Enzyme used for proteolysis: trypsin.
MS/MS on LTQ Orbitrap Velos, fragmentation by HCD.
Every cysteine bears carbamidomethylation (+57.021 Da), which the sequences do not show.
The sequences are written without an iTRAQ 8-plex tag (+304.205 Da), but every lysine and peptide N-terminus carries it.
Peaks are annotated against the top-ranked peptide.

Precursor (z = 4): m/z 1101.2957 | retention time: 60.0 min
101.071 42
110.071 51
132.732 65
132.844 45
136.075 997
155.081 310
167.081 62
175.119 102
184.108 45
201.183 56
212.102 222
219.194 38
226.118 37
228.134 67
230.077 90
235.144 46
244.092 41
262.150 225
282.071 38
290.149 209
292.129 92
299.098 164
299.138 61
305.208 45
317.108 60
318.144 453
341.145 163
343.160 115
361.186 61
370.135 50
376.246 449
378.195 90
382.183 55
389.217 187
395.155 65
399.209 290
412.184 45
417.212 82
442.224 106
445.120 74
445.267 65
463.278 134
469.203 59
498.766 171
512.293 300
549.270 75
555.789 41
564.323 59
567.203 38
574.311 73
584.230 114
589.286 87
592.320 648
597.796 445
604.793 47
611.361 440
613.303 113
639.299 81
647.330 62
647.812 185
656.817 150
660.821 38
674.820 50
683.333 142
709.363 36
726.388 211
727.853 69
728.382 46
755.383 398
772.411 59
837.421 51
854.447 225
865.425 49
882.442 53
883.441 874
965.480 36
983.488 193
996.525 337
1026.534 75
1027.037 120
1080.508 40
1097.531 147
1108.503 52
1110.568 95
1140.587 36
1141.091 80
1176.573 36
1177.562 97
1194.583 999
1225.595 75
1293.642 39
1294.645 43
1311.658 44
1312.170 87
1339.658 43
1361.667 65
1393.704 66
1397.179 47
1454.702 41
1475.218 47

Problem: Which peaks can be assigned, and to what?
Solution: 101.071 (imm. Q), 110.071 (imm. H), 136.075 (imm. Y), 155.081 (int. PG), 175.119 (y1), 184.108 (int. PN-CO), 212.102 (int. PN), 226.118 (int. APG), 228.134 (int. LN), 230.077 (int. ND), 244.092 (int. NE), 262.150 (y2), 292.129 (int. YQ), 299.098 (int. NDS-H2O), 305.208 (cleaved tag), 317.108 (int. NDS), 318.144 (int. PGY), 341.145 (int. PNE), 343.160 (int. LND), 376.246 (b1), 382.183 (y3-NH3), 399.209 (y3), 417.212 (int. PGYV), 445.267 (b2-H2O), 463.278 (b2), 469.203 (int. AAYY), 512.293 (y4), 549.270 (y9(2+)), 564.323 (a3), 574.311 (b3-H2O), 584.230 (int. PNEQD), 589.286 (y10-NH3(2+)), 592.320 (b3), 597.796 (y10(2+)), 611.361 (y5), 647.330 (y11(2+)), 709.363 (y6-NH3), 726.388 (y6), 755.383 (b4), 837.421 (y7-NH3), 854.447 (y7), 865.425 (b5-H2O), 883.441 (b5), 965.480 (y8-H2O), 983.488 (y8), 996.525 (b6), 1026.534 (y18(2+)), 1027.037 (y18(2+) iso1), 1080.508 (y9-NH3), 1097.531 (y9), 1110.568 (b7), 1140.587 (y20(2+)), 1141.091 (y20(2+) iso1), 1176.573 (y10-H2O), 1177.562 (y10-NH3), 1194.583 (y10), 1225.595 (b8), 1293.642 (y11), 1294.645 (y11 iso1), 1311.658 (y23(2+)), 1312.170 (y23(2+) iso1), 1454.702 (b11)

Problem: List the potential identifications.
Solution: ASEYQLNDSAAYYLNDLDRLTAPGYVPNEQDVLHSR
Confidence: 99%

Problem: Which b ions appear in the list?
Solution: b1, b2, b3, b4, b5, b6, b7, b8 and b11.

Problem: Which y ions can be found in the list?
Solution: y1, y2, y3, y4, y5, y6, y7, y8, y9, y10, y11, y18, y20 and y23.